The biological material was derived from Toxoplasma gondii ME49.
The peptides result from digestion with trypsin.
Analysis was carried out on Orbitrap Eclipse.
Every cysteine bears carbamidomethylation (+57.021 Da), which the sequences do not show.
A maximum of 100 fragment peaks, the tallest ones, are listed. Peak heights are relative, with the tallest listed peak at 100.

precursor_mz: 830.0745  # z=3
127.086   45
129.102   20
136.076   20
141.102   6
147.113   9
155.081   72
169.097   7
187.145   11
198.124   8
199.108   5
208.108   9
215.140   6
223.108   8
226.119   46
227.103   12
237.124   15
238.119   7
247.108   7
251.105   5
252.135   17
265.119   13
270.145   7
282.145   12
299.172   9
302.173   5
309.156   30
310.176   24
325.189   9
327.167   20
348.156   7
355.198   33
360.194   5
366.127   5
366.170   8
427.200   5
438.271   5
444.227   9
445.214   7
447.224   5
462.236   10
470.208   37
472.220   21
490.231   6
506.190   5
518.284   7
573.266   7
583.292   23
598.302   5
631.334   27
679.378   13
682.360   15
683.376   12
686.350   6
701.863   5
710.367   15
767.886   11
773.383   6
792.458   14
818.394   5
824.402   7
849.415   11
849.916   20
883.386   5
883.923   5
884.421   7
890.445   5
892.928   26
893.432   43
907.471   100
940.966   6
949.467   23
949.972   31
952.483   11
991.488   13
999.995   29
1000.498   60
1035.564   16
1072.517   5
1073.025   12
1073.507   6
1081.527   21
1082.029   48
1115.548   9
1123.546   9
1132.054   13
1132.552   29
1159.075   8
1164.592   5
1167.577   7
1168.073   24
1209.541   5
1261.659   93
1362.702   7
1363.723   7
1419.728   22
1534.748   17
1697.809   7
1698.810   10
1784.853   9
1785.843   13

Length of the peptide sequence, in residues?
Length: 22 residues.

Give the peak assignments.
147.113 -> y1, 310.176 -> y2, 470.208 -> y3, 583.292 -> y4, 682.360 -> y5, 907.471 -> y7, 1035.564 -> y8, 518.284 -> y8^2+, 1261.659 -> y10, 631.334 -> y10^2+, 1362.702 -> y11, 1419.728 -> y12, 710.367 -> y12^2+, 1534.748 -> y13, 767.886 -> y13^2+, 1697.809 -> y14, 849.415 -> y14^2+, 1784.853 -> y15, 892.928 -> y15^2+, 949.467 -> y16^2+, 999.995 -> y17^2+, 1081.527 -> y18^2+, 1132.054 -> y19^2+, 1167.577 -> y20^2+, 155.081 -> b2, 226.119 -> b3, 327.167 -> b4, 490.231 -> b5, 129.102 -> y1-18, 890.445 -> y7-17, 701.863 -> y12-17^2+, 883.923 -> y15-18^2+, 884.421 -> y15-17^2+, 940.966 -> y16-17^2+, 991.488 -> y17-17^2+, 1072.517 -> y18-18^2+, 1073.025 -> y18-17^2+, 1123.546 -> y19-17^2+, 208.108 -> b3-18, 309.156 -> b4-18, 472.220 -> b5-18, 573.266 -> b6-18, 686.350 -> b7-18, 773.383 -> b8-18, 1209.541 -> b12-18, 127.086 -> a2, 198.124 -> a3, 299.172 -> a4, 462.236 -> a5, 824.402 -> precursor-17^3+, 141.102 -> internal PA-28, 169.097 -> internal PA, 187.145 -> internal TL-28, 199.108 -> internal TP, 215.140 -> internal TL, 223.108 -> internal SY-28, 227.103 -> internal PE, 237.124 -> internal TY-28, 247.108 -> internal TY-18, 251.105 -> internal SY, 252.135 -> internal PAT-18, 265.119 -> internal TY, 270.145 -> internal PAT, 302.173 -> internal TLS, 325.189 -> internal PQV, 355.198 -> internal PEK, 366.127 -> internal SYD, 438.271 -> internal PQVL, 598.302 -> internal PQVLC, 679.378 -> internal PEKPQV, 136.076 -> imm Y, 849.916 -> y14^2+ isotope, 893.432 -> y15^2+ isotope, 949.972 -> y16^2+ isotope, 1000.498 -> y17^2+ isotope, 1082.029 -> y18^2+ isotope, 1132.552 -> y19^2+ isotope, 1698.810 -> y14 isotope, 1785.843 -> y15 isotope

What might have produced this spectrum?
GPATYTLSYDGTPEKPQVLCYK (0.99)

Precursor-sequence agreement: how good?
The error is +1.0 ppm, given a calculated m/z of 830.0737.

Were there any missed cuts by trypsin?
Zero.